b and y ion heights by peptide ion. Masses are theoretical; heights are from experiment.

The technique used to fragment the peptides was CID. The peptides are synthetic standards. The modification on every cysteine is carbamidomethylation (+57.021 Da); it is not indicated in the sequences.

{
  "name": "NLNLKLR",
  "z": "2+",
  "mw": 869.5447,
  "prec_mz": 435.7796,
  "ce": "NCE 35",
  "mz": [175.119,228.134,265.195,288.203,292.182,322.216,342.177,378.758,416.298,455.261,529.382,583.356,643.425,696.440,756.509],
  "rel": [105,316,7,185,5,220,114,319,260,95,299,22,1000,70,19],
  "ann": ["y1","b2","y4++","y2","b5++","y5++","b3","y6++","y3","b4","y4","b5","y5","b6","y6"]
}

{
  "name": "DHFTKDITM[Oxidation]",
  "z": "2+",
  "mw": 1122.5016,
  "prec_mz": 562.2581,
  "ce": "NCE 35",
  "mz": [166.053,251.108,253.093,267.101,312.157,315.156,362.681,380.185,400.162,429.211,436.215,479.735,501.209,504.745,623.307,629.304,724.355,744.331,857.415,871.423,958.463],
  "rel": [126,7,781,223,5,5,4,43,401,19,25,140,88,564,102,39,548,68,273,1000,343],
  "ann": ["y1","b4++","b2","y2","y5++","b5++","y6++","y3","b3","b7++","y7++","b8++","b4","y8++","y5","b5","y6","b6","b7","y7","b8"]
}

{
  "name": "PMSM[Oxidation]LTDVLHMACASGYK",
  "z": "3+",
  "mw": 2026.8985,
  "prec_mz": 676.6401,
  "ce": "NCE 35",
  "mz": [229.101,263.137,310.176,316.133,343.152,367.198,444.191,454.230,463.168,512.721,525.267,569.263,571.273,576.252,618.797,636.793,685.297,726.834,752.327,756.334,783.376,787.845,792.327,831.361,856.894,887.375,891.395,900.410,965.930,1004.479,1024.434,1137.518,1141.538,1236.586,1272.578,1351.613,1452.661,1503.646,1712.781],
  "rel": [57,5,11,33,7,21,19,33,55,60,29,43,107,49,61,80,37,49,21,103,111,42,78,32,134,79,92,1000,99,26,37,11,6,2,1,1,1,1,1],
  "ann": ["b2","y5++","y2","b3","y6++","y3","y8++","y4","b4","y9++","y5","y10++","b10++","b5","y11++","b11++","y6","y13++","b13++","y7","y14++","b14++","b7","b15++","y15++","y8","b8","y16++","y17++","b9","y9","y10","b10","y11","b11","y12","y13","b13","y15"]
}

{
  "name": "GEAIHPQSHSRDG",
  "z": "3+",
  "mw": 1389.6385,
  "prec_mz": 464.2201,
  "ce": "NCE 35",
  "mz": [187.071,191.066,258.108,286.133,303.156,329.649,347.167,367.185,371.193,393.678,410.701,434.199,442.204,479.230,508.251,510.734,522.747,567.276,571.258,602.794,605.304,658.290,658.311,667.316,733.363,786.349,820.395,883.402,1020.461],
  "rel": [88,1,62,13,1,8,3,6,16,4,5,34,242,15,44,290,4,204,11,1000,6,18,18,4,3,7,4,44,1],
  "ann": ["b2","y2","b3","y5++","b6++","y6++","y3","b7++","b4","y7++","b8++","y4","y8++","b9++","b5","y9++","b10++","y10++","y5","y11++","b6","y6","b12++","y12++","b7","y7","b8","y8","y9"]
}